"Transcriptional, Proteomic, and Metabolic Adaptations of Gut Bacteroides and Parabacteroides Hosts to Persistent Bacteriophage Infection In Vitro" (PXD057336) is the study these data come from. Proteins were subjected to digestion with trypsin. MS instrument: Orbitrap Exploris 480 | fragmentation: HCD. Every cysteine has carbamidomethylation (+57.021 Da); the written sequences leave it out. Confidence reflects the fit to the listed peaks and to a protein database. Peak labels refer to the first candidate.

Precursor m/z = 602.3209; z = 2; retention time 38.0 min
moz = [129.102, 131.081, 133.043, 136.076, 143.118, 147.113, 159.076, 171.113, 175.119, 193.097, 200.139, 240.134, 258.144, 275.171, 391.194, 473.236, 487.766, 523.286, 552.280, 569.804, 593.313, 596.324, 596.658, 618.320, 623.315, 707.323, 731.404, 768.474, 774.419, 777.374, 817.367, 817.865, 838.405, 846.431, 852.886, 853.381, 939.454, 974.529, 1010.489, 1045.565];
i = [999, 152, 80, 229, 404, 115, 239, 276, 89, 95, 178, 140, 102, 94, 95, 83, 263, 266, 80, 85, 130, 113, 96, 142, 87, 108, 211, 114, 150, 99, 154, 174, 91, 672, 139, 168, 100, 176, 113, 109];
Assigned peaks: y1 at 175.119, y3 at 391.194, y5 at 618.320, y6 at 731.404, y7 at 846.431, y8 at 974.529, y8^2 at 487.766, y9 at 1045.565, y9^2 at 523.286, b2 at 159.076, b5 at 473.236, a2 at 131.081, precursor-H2O^2 at 593.313
What it could be: {"SAAKDLNISER": "almost certain"}
Calculated monoisotopic mass: 1202.6255 Da
Precursor error: +1.4 ppm
Explained intensity: 36%
Cleavages seen: 7 of 10
Neutral mass: 1202.627 Da
Stretches of unproven order: S1-A2, N7-I8, S9-E10
Looks chimeric with: VAGYCDKATGSAAYNQK, charge 3, m/z 601.95; its peaks: y1 at 147.113, b2 at 171.113, y2 at 275.171, y4 at 552.280, y5 at 623.315, y8 at 838.405, y9 at 939.454, y10 at 1010.489